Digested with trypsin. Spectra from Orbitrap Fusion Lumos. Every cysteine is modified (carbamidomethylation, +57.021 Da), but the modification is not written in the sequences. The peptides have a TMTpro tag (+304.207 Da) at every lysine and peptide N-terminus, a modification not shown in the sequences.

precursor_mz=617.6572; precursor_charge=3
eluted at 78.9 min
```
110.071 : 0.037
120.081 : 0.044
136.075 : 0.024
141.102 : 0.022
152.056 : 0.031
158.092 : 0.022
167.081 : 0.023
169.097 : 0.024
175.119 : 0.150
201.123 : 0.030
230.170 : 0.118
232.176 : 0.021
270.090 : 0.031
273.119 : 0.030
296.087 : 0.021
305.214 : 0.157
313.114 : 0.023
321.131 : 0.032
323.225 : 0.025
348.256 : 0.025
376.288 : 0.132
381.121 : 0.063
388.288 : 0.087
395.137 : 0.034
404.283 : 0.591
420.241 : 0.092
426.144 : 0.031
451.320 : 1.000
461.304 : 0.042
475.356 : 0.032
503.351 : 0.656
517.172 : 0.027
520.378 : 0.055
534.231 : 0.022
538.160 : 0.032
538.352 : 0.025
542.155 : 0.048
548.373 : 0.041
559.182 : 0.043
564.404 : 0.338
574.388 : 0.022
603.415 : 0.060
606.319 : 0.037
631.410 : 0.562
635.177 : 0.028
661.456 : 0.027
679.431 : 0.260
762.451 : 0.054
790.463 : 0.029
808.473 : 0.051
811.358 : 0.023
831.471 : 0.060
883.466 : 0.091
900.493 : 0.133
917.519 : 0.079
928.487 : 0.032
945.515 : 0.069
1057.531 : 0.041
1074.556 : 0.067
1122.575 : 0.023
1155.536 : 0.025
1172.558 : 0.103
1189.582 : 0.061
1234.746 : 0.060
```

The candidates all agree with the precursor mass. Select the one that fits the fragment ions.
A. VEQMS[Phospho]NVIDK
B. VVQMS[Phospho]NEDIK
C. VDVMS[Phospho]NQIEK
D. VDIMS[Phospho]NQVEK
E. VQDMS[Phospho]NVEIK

B - VVQMS[Phospho]NEDIK.

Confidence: confident
Fragment assignments: 451.320 = y1 | 503.351 = b2 | 404.283 = b1 | 631.410 = b3 | 564.404 = y2 | 679.431 = y3 | 305.214 = tag ion | 376.288 = a1 | 945.515 = b6-H3PO4 | 1074.556 = b7-H3PO4 | 1189.582 = b8-H3PO4 | 831.471 = b5-H3PO4 | 603.415 = a3 | 762.451 = b4 | 808.473 = y4 | 475.356 = a2 | 790.463 = y4-H2O | 1122.575 = y7-H3PO4